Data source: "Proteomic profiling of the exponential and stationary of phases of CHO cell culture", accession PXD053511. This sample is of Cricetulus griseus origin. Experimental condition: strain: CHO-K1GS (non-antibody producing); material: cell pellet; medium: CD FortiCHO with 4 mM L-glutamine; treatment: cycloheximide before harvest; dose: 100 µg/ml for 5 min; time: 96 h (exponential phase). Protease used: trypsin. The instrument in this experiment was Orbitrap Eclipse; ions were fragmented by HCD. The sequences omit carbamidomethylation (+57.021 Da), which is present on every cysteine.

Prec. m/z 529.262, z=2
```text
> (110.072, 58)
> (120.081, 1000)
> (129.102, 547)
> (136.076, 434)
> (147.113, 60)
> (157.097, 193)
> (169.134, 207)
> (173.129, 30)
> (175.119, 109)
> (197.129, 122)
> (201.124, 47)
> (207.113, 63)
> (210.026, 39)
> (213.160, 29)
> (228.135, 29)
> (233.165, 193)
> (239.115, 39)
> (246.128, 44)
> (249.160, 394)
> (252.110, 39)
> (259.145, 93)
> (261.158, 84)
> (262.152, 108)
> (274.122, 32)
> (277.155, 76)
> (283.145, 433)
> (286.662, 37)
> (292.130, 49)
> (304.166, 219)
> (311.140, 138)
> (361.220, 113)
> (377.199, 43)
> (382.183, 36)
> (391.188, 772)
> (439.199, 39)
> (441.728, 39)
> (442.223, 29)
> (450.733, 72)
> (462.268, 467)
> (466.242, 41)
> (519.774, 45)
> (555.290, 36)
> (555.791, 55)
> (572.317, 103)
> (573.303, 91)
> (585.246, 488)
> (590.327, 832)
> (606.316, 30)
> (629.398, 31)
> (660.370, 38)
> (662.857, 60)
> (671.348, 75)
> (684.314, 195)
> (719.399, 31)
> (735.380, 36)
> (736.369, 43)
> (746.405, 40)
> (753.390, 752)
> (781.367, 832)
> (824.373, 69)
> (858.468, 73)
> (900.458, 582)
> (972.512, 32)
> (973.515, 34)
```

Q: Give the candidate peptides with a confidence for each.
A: LYPVSCYR
Confidence in the match: probable

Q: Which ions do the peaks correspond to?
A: immonium Y (136.076), y1 (175.119), a2 (249.160), b2-18 (259.145), b2 (277.155), y6-18(2+) (382.183), y6(2+) (391.188), y4 (585.246), y5 (684.314), y6 (781.367)
Another precursor seems to contribute: GVFYQTVSR/2 at m/z 528.78, with b2 (157.097), y2 (262.152), b3 (304.166), y3 (361.220), y4 (462.268), y5 (590.327), y6 (753.390), y7 (900.458)